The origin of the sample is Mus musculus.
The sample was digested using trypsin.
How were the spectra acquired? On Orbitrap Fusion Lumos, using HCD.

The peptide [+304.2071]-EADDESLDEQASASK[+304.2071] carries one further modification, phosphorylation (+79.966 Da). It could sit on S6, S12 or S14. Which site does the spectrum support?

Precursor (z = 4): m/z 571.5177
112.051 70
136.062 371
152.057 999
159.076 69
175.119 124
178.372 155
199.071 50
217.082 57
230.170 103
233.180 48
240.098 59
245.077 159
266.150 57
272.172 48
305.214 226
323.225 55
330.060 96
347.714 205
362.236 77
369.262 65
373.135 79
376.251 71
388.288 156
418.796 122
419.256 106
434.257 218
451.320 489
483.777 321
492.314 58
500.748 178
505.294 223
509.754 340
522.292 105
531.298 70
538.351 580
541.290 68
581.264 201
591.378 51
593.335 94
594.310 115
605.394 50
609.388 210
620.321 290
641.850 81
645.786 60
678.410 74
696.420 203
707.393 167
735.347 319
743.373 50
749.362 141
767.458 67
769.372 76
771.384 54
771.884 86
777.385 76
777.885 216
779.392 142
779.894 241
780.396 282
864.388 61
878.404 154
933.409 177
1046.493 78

The modification is on S6: [+304.2071]-EADDES[+79.9663]LDEQASASK[+304.2071]. The modification must be on S6, not on S12, to fit y4 at 696.420 and y5 at 767.458. There is a fit between y2 at 538.351, y3 at 609.388 and y4 at 696.420 and S6, and none between y2 at 538.351, y3 at 609.388 and y4 at 696.420 and S14.

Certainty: confident
What each peak is: 305.214 -> intact tag, 373.135 -> int(DEQ), 434.257 -> b1, 451.320 -> y1, 505.294 -> b2, 538.351 -> y2, 591.378 -> y3-H2O, 609.388 -> y3, 620.321 -> b3, 678.410 -> y4-H2O, 696.420 -> y4, 735.347 -> b4, 767.458 -> y5, 864.388 -> b5, 933.409 -> b6-H3PO4, 1046.493 -> b7-H3PO4